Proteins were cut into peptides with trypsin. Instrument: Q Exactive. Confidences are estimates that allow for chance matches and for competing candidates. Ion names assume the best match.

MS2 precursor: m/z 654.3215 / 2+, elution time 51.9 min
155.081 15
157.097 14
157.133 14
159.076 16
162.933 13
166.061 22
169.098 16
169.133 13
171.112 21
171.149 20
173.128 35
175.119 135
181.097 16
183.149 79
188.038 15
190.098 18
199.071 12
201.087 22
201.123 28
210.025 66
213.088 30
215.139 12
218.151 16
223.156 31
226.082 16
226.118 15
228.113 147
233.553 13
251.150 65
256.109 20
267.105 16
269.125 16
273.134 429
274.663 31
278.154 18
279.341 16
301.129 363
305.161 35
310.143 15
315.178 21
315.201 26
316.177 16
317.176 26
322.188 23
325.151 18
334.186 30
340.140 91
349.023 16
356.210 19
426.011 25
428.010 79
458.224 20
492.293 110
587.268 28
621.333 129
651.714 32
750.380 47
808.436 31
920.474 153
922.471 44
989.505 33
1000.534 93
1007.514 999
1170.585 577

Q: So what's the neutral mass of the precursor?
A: The neutral mass is 1306.628 Da, from (m/z − 1.00728) × 2.

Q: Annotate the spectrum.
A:
175.119: y1 +R
322.188: y2 +F
492.293: y4 +AV
621.333: y5 +E
750.380: y6 +E
1007.514: y9 +SGL
1170.585: y10 +Y
301.129: b2 +HY
305.161: y2-NH3
989.505: y9-H2O
273.134: a2
171.112: int(GL)
201.087: int(EA)

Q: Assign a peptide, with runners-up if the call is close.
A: HYSGLEEAVFR
P(correct): 99%

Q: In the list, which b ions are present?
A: b2.

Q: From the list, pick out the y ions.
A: y1, y2, y4, y5, y6, y9 and y10.

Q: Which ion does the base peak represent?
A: m/z 1007.514 represents y9, namely the last 9 residues (SGLEEAVFR), charge 1+.